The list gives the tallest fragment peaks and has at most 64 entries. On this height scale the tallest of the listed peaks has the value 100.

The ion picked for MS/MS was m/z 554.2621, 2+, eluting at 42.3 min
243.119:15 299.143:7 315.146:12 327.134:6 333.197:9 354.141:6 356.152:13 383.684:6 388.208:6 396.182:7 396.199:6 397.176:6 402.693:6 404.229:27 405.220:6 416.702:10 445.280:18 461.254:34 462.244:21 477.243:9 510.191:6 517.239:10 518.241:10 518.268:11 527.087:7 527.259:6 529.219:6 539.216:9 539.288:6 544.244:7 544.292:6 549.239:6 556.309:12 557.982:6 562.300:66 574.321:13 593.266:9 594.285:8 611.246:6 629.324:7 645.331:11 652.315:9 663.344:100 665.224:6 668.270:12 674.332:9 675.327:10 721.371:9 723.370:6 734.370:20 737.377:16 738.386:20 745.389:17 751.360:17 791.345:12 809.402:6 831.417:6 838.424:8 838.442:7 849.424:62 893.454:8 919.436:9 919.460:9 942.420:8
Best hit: EEWTTGAWK (firm, 99%)
PTMs: none
Formula: C51H70N12O16
Calculated monoisotopic mass: 1106.5033 Da
Precursor error: +5.7 ppm
Explained intensity: 41%
Bond coverage: 6 of 8
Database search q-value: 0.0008
Source protein: Secretory carrier-associated membrane protein 5 (SCAMP5, Q8TAC9)
Residues: 188-196
Neutral mass: 1106.510 Da
Cleavage: one end was not made by the enzyme
Assigned peaks: y2 at 333.20; y3 at 404.23; y4 at 461.25; y5 at 562.30; y6 at 663.34; y7 at 849.42; y5-H2O at 544.29; y6-H2O at 645.33; y7-H2O at 831.42; y7-NH3++ at 416.70; int. GAW at 315.15

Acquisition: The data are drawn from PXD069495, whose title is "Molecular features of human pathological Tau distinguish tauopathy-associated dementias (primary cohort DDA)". Sample: Homo sapiens. Experimental condition: material: cerebral cortex; clinical group: Alzheimer disease; extract: sarkosyl-insoluble fraction. Cleavage enzyme: trypsin. Acquisition instrument: timsTOF Pro.